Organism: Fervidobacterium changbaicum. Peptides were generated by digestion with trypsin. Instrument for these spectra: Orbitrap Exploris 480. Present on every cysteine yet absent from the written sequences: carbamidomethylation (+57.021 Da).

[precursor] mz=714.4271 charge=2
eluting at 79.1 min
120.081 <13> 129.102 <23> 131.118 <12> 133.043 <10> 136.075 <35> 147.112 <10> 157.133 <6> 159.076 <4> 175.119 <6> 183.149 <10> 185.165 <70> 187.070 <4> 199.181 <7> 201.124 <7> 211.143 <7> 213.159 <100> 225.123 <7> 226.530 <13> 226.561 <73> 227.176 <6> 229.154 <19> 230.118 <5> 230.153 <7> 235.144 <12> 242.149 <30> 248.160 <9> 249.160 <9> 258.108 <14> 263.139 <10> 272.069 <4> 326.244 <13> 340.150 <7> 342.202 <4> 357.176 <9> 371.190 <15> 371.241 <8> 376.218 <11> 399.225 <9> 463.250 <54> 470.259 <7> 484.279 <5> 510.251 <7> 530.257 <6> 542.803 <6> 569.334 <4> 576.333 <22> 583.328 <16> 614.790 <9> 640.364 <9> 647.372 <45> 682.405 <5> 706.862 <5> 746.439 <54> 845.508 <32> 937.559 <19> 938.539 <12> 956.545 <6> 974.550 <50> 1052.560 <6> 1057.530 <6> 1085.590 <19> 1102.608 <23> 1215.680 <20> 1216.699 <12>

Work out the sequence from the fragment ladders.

At charge 2+, a precursor m/z of 714.4271 gives a neutral mass of 1426.840 Da.

In the y series, reading runs from the C-terminus and begins at water plus a proton (19.018):
y1 147.112: +128.094 = K
y2 248.160: +101.048 = T
y3 376.218: +128.058 = Q
y4 463.250: +87.032 = S
y5 576.333: +113.083 = L/I
y6 647.372: +71.039 = A
y7 746.439: +99.067 = V
y8 845.508: +99.069 = V
y9 974.550: +129.042 = E
y10 1102.608: +128.058 = Q
Delta (MH+ - last y): 325.24 = an open gap

b ions read from the N-terminal end; the starting point is a proton (1.007):
b2 213.159: +212.152 = possibly L/I + V
b3 326.244: +113.085 = L/I
b ion 682.405: +356.161 = an open gap

From these steps alone: [212.152]LQEVVALSQTK. L is written for L/I.

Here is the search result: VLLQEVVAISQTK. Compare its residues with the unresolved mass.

212.152 = VL (calculated 212.152)
Calculated mass 1426.840 Da; observed 1426.840 Da.

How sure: firm, 99%
Assignments:
m/z 129.102: y_1-H2O
m/z 147.112: y_1
m/z 185.165: a_2
m/z 199.181: internal LL-CO
m/z 201.124: internal IS
m/z 213.159: b_2
m/z 227.176: internal LL
m/z 230.153: y_2-H2O
m/z 242.149: internal LQ
m/z 248.160: y_2
m/z 258.108: internal QE
m/z 326.244: b_3
m/z 357.176: internal QEV
m/z 371.190: internal LQE
m/z 376.218: y_3
m/z 399.225: internal EVVA
m/z 463.250: y_4
m/z 470.259: internal LQEV
m/z 484.279: internal LLQE
m/z 542.803: y_10-H2O++
m/z 576.333: y_5
m/z 647.372: y_6
m/z 682.405: b_6
m/z 746.439: y_7
m/z 845.508: y_8
m/z 956.545: y_9-H2O
m/z 974.550: y_9
m/z 1085.590: y_10-NH3
m/z 1102.608: y_10